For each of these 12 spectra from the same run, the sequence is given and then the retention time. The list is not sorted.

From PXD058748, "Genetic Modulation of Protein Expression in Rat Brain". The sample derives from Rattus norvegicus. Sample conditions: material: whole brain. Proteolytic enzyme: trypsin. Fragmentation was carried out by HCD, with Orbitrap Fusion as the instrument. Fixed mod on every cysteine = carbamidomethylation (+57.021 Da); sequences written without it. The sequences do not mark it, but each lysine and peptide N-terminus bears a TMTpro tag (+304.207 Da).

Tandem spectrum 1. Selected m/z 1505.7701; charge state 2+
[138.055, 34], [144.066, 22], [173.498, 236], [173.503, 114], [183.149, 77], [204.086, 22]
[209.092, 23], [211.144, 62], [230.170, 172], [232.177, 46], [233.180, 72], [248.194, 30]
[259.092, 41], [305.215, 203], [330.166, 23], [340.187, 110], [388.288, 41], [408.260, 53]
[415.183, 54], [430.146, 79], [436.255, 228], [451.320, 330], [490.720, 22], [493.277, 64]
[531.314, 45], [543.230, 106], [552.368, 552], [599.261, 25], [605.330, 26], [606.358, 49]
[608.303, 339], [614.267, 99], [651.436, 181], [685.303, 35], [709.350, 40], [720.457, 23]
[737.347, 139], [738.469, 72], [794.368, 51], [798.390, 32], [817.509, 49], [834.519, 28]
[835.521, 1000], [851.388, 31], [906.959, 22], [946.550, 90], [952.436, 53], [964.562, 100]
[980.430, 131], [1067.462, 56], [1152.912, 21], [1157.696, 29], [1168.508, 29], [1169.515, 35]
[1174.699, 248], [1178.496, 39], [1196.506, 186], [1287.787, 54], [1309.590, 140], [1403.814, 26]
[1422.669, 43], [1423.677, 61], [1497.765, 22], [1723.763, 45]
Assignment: MGDEGGESELLGEDLPLEPSVTK
Confidence: 99%
Matched peaks:
183.15 → int LP-CO
211.14 → int LP
305.22 → intact tag
330.17 → int SEL
340.19 → int PLE
408.26 → a1
415.18 → int LGED
436.26 → b1
451.32 → y1
493.28 → b2
552.37 → y2
608.30 → b3
651.44 → y3
709.35 → a4
720.46 → y4-H2O
737.35 → b4
738.47 → y4
794.37 → b5
817.51 → y5-H2O
835.52 → y5
851.39 → b6
946.55 → y6-H2O
952.44 → a7
964.56 → y6
980.43 → b7
1067.46 → b8
1168.51 → a9
1169.52 → a9 iso1
1174.70 → y8
1178.50 → b9-H2O
1196.51 → b9
1287.79 → y9
1309.59 → b10
1422.67 → b11
1423.68 → b11 iso1
1723.76 → b14
RT: 91.4 min

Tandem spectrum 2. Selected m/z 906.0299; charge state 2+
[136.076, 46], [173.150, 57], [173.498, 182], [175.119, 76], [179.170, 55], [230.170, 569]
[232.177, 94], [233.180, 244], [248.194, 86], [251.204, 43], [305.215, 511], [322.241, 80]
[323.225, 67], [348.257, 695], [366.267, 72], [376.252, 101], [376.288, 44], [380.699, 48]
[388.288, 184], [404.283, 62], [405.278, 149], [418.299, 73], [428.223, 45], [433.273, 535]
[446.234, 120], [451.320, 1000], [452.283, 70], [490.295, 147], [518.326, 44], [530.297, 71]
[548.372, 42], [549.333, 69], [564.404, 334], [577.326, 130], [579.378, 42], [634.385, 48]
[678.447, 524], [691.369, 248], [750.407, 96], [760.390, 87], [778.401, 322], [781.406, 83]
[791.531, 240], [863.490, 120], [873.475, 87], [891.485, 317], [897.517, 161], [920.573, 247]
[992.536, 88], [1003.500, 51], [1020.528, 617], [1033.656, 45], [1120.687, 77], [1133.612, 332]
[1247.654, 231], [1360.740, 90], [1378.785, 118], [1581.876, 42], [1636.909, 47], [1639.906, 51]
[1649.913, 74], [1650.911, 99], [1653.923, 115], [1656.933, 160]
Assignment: QGSNSIEINIK
Confidence: 99%
Matched peaks:
305.22 → intact tag
405.28 → a1
433.27 → b1
451.32 → y1
490.30 → b2
549.33 → a3
564.40 → y2
577.33 → b3
678.45 → y3
691.37 → b4
750.41 → a5
760.39 → b5-H2O
778.40 → b5
791.53 → y4
863.49 → a6
873.48 → b6-H2O
891.49 → b6
897.52 → prec-NH3++
920.57 → y5
992.54 → a7
1003.50 → b7-NH3
1020.53 → b7
1033.66 → y6
1120.69 → y7
1133.61 → b8
1247.65 → b9
1360.74 → b10
1378.79 → y10
RT: 57.9 min

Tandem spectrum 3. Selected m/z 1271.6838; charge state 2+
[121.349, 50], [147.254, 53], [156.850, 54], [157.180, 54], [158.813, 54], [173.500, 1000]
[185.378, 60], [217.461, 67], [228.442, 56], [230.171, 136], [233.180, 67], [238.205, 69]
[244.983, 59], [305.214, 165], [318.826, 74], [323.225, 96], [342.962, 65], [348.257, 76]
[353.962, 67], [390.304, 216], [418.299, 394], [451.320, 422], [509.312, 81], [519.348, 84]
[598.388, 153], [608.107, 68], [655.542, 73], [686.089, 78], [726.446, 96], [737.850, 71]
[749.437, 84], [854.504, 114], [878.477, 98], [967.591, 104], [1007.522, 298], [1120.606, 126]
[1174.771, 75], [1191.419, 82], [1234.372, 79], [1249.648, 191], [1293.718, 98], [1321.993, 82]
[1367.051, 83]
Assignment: ITTEEEIEYYIQQFK
Confidence: 99%
Matched peaks:
305.21 → intact tag
390.30 → a1
418.30 → b1
451.32 → y1
519.35 → b2
598.39 → y2
726.45 → y3
749.44 → b4
854.50 → y4
878.48 → b5
967.59 → y5
1007.52 → b6
1120.61 → b7
1249.65 → b8
1293.72 → y7
RT: 98.6 min

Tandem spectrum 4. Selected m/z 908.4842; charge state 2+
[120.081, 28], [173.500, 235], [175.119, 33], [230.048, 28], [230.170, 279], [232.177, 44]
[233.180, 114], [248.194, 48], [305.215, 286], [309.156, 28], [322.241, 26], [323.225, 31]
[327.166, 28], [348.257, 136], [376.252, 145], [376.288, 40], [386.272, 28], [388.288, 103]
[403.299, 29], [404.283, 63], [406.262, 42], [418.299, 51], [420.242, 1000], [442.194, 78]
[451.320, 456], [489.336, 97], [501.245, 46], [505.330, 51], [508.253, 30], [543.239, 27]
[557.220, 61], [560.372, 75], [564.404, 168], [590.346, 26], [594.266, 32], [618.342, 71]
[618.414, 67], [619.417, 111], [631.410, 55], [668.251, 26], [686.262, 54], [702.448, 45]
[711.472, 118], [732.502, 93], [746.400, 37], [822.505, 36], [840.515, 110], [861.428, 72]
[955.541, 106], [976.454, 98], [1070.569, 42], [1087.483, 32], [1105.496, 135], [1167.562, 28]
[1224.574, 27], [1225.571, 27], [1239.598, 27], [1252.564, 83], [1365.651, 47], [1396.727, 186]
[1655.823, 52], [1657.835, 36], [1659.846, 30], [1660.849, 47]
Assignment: DPTQDDEFLK
Confidence: 99%
Matched peaks:
120.08 → F immonium
305.22 → intact tag
309.16 → int PTQ-H2O
327.17 → int PTQ
420.24 → b1
442.19 → int PTQD
451.32 → y1
557.22 → int PTQDD
564.40 → y2
590.35 → a3
618.34 → b3
686.26 → int PTQDDE
711.47 → y3
746.40 → b4
822.51 → y4-H2O
840.52 → y4
861.43 → b5
955.54 → y5
976.45 → b6
1070.57 → y6
1087.48 → b7-H2O
1105.50 → b7
1224.57 → a8
1225.57 → a8 iso1
1252.56 → b8
1365.65 → b9
1396.73 → y9
RT: 54.7 min

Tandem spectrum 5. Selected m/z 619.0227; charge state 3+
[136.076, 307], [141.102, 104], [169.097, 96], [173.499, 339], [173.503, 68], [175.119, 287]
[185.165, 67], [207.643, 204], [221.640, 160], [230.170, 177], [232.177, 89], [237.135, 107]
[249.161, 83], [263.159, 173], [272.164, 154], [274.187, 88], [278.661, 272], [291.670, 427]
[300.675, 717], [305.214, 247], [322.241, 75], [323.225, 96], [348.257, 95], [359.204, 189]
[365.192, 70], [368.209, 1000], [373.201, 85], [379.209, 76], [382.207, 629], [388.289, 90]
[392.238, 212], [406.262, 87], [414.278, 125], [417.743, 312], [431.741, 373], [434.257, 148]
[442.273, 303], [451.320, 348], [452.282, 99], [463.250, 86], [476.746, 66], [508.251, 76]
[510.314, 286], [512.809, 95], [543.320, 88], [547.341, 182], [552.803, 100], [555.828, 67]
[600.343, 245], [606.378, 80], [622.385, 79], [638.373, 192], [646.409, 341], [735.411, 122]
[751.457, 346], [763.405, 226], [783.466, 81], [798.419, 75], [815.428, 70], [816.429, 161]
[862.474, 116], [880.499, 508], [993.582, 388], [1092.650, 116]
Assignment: HTGYVIELQHVVR
Confidence: 99%
Matched peaks:
136.08 → Y immonium
175.12 → y1
221.64 → b1++
237.14 → int HV
263.16 → b2-H2O++
272.16 → b2++
274.19 → y2
291.67 → b3-H2O++
300.68 → b3++
305.21 → intact tag
365.19 → int QHV
373.20 → b4-H2O++
379.21 → int LQH
382.21 → b4++
414.28 → a1
431.74 → b5++
442.27 → b1
508.25 → int ELQH
510.31 → y4
543.32 → b2
552.80 → b7++
600.34 → b3
638.37 → y5
735.41 → a4
751.46 → y6
763.41 → b4
862.47 → b5
880.50 → y7
993.58 → y8
1092.65 → y9
RT: 48.5 min

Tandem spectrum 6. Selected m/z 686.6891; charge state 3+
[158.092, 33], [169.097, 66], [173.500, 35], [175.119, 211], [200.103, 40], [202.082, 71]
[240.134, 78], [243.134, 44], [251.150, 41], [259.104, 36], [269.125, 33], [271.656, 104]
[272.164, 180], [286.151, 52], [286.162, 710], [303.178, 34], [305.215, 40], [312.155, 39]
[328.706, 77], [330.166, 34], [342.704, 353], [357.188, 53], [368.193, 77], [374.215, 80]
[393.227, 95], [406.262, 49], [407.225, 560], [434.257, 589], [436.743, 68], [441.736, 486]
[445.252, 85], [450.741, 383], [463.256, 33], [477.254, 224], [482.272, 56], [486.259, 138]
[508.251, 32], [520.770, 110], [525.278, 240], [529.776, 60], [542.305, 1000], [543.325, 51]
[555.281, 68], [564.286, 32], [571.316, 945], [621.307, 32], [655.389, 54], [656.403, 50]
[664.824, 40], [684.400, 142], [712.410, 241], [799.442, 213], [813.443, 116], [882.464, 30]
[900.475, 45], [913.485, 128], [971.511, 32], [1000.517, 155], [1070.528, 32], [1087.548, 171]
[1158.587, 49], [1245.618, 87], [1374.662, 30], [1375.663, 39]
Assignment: EHLESASSNSGIPAAQR
Confidence: 99%
Matched peaks:
158.09 → y1-NH3
169.10 → int PA
175.12 → y1
200.10 → int AQ
202.08 → int SN
240.13 → int PAA
243.13 → int LE
251.15 → int HL
259.10 → int NSG
271.66 → y5++
286.15 → y2-NH3
286.16 → b2++
303.18 → y2
305.22 → intact tag
312.16 → int LES-H2O
330.17 → int LES
342.70 → b3++
357.19 → y3-NH3
368.19 → int PAAQ
374.22 → y3
406.26 → a1
407.23 → b4++
434.26 → b1
441.74 → b5-H2O++
445.25 → y4
450.74 → b5++
477.25 → b6-H2O++
486.26 → b6++
520.77 → b7-H2O++
525.28 → y5-NH3
529.78 → b7++
542.31 → y5
543.33 → a2
564.29 → b8-H2O++
571.32 → b2
621.31 → b9-H2O++
655.39 → y6
656.40 → a3
664.82 → b10-H2O++
684.40 → b3
712.41 → y7
799.44 → y8
813.44 → b4
882.46 → b5-H2O
900.48 → b5
913.49 → y9
971.51 → b6
1000.52 → y10
1070.53 → y11-NH3
1087.55 → y11
1158.59 → y12
1245.62 → y13
1374.66 → y14
1375.66 → y14 iso1
RT: 22.0 min

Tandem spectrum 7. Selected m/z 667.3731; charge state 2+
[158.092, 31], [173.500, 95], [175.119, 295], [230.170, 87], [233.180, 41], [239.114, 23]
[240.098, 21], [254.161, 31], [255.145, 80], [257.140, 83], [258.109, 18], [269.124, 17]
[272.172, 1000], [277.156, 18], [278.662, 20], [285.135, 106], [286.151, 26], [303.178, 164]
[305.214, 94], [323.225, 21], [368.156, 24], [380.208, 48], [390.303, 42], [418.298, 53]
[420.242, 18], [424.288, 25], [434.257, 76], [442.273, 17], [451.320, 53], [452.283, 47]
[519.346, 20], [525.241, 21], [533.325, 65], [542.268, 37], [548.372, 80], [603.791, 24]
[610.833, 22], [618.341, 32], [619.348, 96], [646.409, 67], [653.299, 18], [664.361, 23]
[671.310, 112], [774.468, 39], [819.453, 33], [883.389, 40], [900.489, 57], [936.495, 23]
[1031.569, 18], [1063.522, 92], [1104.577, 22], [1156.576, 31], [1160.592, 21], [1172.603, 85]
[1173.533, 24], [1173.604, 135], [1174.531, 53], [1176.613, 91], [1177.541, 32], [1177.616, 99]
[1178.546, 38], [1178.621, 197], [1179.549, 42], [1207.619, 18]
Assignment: EVLQQEQR
Confidence: 99%
Matched peaks:
158.09 → y1-NH3
175.12 → y1
286.15 → y2-NH3
303.18 → y2
305.21 → intact tag
434.26 → b1
533.33 → b2
542.27 → y4-H2O
646.41 → b3
671.31 → y5-NH3
774.47 → b4
900.49 → y7
1031.57 → b6
RT: 20.9 min

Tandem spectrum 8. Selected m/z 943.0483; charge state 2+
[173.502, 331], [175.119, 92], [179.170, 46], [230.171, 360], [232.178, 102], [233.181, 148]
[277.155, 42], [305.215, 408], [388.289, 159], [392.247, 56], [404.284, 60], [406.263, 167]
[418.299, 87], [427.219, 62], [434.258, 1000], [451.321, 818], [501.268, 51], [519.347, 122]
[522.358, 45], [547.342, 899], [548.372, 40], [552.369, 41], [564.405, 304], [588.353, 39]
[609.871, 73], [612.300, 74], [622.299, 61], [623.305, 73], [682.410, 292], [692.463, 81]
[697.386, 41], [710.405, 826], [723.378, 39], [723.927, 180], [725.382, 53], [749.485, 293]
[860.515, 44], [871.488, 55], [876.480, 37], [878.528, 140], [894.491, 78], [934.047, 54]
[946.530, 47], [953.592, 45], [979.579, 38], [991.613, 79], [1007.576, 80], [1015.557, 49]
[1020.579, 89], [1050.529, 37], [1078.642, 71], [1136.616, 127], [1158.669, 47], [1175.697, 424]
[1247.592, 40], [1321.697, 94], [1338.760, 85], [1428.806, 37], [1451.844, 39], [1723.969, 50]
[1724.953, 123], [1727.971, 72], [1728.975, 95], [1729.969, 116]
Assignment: ELYPSLEGQLK
Confidence: 99%
Matched peaks:
277.16 → int LY
305.22 → intact tag
406.26 → a1
427.22 → int PSLE
434.26 → b1
451.32 → y1
519.35 → a2
547.34 → b2
564.41 → y2
588.35 → y8++
612.30 → int PSLEGQ
682.41 → a3
692.46 → y3
710.41 → b3
749.49 → y4
860.52 → y5-H2O
876.48 → b5-H2O
878.53 → y5
894.49 → b5
934.05 → prec-H2O++
979.58 → a6
991.61 → y6
1007.58 → b6
1078.64 → y7
1136.62 → b7
1158.67 → y8-NH3
1175.70 → y8
1321.70 → b9
1338.76 → y9
1451.84 → y10
RT: 76.2 min

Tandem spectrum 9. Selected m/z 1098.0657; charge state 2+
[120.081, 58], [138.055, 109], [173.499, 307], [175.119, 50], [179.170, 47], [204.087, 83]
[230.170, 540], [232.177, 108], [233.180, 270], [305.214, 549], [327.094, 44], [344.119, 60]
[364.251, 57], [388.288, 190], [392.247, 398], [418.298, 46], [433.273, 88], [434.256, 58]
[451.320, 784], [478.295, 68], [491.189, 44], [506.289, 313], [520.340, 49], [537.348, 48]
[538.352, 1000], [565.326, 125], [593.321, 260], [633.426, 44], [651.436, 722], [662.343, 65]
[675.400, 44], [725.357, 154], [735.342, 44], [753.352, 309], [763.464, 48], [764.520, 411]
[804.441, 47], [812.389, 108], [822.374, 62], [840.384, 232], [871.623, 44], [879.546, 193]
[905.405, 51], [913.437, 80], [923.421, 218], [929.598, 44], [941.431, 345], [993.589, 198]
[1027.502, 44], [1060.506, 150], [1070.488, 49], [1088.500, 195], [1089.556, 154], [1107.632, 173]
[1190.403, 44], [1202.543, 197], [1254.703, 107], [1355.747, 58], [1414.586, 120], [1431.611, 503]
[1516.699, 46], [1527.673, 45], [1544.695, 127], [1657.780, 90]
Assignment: SNSCSTFNNDILSK
Confidence: 99%
Matched peaks:
120.08 → F immonium
305.21 → intact tag
344.12 → int NND
364.25 → a1
392.25 → b1
451.32 → y1
478.30 → a2
491.19 → int FNND
506.29 → b2
520.34 → y2-H2O
538.35 → y2
565.33 → a3
593.32 → b3
633.43 → y3-H2O
651.44 → y3
725.36 → a4
735.34 → b4-H2O
753.35 → b4
764.52 → y4
812.39 → a5
822.37 → b5-H2O
840.38 → b5
879.55 → y5
913.44 → a6
923.42 → b6-H2O
941.43 → b6
993.59 → y6
1060.51 → a7
1070.49 → b7-H2O
1088.50 → b7
1089.56 → prec-NH3++
1107.63 → y7
1202.54 → b8
1254.70 → y8
1355.75 → y9
1414.59 → b10-NH3
1431.61 → b10
1516.70 → a11
1527.67 → b11-NH3
1544.70 → b11
1657.78 → b12
RT: 58.4 min

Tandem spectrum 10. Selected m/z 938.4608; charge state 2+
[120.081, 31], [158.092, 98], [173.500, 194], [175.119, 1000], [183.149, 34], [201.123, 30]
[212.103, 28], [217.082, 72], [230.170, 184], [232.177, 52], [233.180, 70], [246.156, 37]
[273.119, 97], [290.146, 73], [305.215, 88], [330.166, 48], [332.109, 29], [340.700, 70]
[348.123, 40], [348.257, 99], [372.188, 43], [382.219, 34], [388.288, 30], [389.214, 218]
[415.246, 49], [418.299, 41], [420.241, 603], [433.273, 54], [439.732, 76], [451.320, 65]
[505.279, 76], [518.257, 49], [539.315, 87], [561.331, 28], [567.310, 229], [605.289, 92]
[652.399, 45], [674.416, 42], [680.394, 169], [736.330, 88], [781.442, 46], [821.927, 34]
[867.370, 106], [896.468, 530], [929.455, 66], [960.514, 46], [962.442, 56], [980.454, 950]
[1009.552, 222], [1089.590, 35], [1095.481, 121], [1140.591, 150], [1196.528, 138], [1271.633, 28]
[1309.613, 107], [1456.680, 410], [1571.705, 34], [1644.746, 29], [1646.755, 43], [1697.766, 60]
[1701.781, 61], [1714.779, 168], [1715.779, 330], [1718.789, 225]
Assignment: DFLTDLMMSEVDR
Confidence: 99%
Matched peaks:
120.08 → F immonium
158.09 → y1-NH3
175.12 → y1
217.08 → int TD
273.12 → y2-NH3
290.15 → y2
305.22 → intact tag
330.17 → int LTD
348.12 → int MSE
372.19 → y3-NH3
389.21 → y3
420.24 → b1
518.26 → y4
539.32 → a2
567.31 → b2
605.29 → y5
652.40 → a3
680.39 → b3
736.33 → y6
781.44 → b4
867.37 → y7
896.47 → b5
929.46 → prec-H2O++
962.44 → y8-H2O
980.45 → y8
1009.55 → b6
1095.48 → y9
1140.59 → b7
1196.53 → y10
1271.63 → b8
1309.61 → y11
1456.68 → y12
RT: 97.2 min

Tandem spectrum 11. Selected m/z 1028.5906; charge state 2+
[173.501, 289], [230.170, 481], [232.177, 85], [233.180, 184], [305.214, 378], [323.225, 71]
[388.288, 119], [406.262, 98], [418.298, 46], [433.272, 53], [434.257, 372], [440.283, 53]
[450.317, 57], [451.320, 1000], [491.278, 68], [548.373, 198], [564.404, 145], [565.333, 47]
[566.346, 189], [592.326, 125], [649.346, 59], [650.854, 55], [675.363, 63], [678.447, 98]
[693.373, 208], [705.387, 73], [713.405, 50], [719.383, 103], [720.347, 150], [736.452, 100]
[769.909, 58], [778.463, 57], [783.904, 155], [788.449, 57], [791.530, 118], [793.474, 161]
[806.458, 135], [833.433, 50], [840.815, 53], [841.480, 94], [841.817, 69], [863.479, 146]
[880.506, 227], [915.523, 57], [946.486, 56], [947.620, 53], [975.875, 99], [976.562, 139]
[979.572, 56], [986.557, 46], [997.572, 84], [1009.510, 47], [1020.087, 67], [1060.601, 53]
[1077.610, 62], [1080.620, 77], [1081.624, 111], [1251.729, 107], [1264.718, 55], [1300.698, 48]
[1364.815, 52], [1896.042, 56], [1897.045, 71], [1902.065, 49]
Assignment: EGTTLGLTVSGGIDK
Confidence: 99%
Matched peaks:
305.21 → intact tag
406.26 → a1
434.26 → b1
451.32 → y1
491.28 → b2
566.35 → y2
592.33 → b3
675.36 → b4-H2O
693.37 → b4
736.45 → y4
778.46 → a5
788.45 → b5-H2O
793.47 → y5
806.46 → b5
863.48 → b6
880.51 → y6
976.56 → b7
979.57 → y7
1020.09 → prec-NH3++
1077.61 → b8
1080.62 → y8
RT: 71.0 min

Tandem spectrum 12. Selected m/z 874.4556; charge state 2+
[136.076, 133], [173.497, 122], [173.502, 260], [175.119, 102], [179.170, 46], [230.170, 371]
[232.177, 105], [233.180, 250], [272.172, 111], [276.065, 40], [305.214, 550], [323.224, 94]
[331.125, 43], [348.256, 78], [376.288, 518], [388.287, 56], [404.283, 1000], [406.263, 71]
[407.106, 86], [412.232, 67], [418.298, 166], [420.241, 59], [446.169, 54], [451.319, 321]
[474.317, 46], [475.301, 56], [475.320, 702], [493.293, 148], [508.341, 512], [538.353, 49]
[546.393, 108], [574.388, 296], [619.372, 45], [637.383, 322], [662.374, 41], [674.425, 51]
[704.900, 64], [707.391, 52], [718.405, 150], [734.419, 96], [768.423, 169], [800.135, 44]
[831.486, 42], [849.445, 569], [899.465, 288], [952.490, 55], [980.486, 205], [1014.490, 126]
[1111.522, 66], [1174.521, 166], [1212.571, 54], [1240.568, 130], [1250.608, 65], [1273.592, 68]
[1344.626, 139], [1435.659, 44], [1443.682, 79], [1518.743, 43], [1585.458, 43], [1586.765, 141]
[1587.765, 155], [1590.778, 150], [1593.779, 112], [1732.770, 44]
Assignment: VAVCDMMEGK
Confidence: 99%
Matched peaks:
276.07 → int CD
305.21 → intact tag
376.29 → a1
404.28 → b1
407.11 → int CDM
446.17 → int AVCD
451.32 → y1
475.32 → b2
508.34 → y2
546.39 → a3
574.39 → b3
619.37 → y3-H2O
637.38 → y3
734.42 → b4
768.42 → y4
849.45 → b5
899.47 → y5
952.49 → a6
980.49 → b6
1014.49 → y6
1111.52 → b7
1174.52 → y7
1212.57 → a8
1240.57 → b8
1273.59 → y8
1344.63 → y9
RT: 65.0 min